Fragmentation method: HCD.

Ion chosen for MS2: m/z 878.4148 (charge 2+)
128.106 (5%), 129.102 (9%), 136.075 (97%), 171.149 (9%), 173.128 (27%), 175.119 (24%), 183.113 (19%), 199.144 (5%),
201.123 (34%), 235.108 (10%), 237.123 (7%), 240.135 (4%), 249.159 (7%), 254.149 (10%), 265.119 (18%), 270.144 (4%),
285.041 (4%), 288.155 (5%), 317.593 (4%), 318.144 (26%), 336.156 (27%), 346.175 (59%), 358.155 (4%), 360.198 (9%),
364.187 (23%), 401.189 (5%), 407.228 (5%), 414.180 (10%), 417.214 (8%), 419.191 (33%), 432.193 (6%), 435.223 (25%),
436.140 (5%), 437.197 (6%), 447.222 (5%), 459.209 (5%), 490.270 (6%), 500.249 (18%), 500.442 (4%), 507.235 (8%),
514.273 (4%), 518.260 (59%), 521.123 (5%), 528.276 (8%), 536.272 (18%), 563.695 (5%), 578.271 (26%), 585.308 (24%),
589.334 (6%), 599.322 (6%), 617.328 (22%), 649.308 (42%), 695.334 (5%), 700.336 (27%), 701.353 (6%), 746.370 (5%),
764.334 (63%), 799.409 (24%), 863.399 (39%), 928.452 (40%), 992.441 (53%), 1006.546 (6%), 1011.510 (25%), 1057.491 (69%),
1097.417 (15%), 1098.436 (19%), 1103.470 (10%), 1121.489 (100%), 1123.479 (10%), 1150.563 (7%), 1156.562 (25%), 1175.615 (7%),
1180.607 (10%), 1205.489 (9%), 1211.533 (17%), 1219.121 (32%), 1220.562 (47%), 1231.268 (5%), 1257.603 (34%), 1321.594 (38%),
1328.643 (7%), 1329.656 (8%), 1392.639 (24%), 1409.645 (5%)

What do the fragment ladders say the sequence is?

With m/z 878.4148 and charge 2+, the precursor has a neutral mass of 1754.815 Da.

The y series is read from the C-terminus and starts from water plus a proton (19.018):
y1 175.119: +156.101 = R
y3 360.198: +185.079 = perhaps A + N, or G + Q (order unknown)
y4 507.235: +147.037 = M(+15.99)
y5 578.271: +71.036 = A
y6 649.308: +71.037 = A
y7 764.334: +115.026 = D
y8 863.399: +99.065 = V
y9 992.441: +129.042 = E
y10 1121.489: +129.048 = E
y11 1220.562: +99.073 = V
y12 1321.594: +101.032 = T
y13 1392.639: +71.045 = A
Delta (MH+ - last y): 363.18 = a stretch of undetermined residues

Beginning at a proton (1.007), read the b ions from the N-terminus:
b2 201.123: +200.116 = perhaps L/I + S, or T + V (order unknown)
b3 364.187: +163.064 = Y
b4 435.223: +71.036 = A
b5 536.272: +101.049 = T

Reading, N- to C-terminus: (200.116 Da)YATVEEVDAAM[Oxidation](185.079 Da)R (unresolved stretches are given as masses).

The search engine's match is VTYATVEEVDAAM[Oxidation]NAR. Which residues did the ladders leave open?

- VT: calculated 200.116, observed 200.116
- NA: calculated 185.080, observed 185.079
Peptide mass: 1754.815 Da (calculated).

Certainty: almost certain
Annotated peaks:
136.075	immonium Y
173.128	a2
175.119	y1
183.113	b2-H2O
201.123	b2
235.108	int(YA)
237.123	int(TY-CO)
265.119	int(TY)
318.144	int(TYA-H2O)
336.156	int(TYA)
346.175	b3-H2O
360.198	y3
364.187	b3
407.228	a4
417.214	b4-H2O
435.223	b4
459.209	int(TVEE)
507.235	y4
514.273	y5-CH4SO
518.260	b5-H2O
536.272	b5
578.271	y5
585.308	y6-CH4SO
617.328	b6-H2O
649.308	y6
700.336	y7-CH4SO
746.370	b7-H2O
764.334	y7
799.409	y8-CH4SO
863.399	y8
928.452	y9-CH4SO
992.441	y9
1057.491	y10-CH4SO
1103.470	y10-H2O
1121.489	y10
1156.562	y11-CH4SO
1220.562	y11
1257.603	y12-CH4SO
1321.594	y12
1328.643	y13-CH4SO
1329.656	y13-CH4SO isotope
1392.639	y13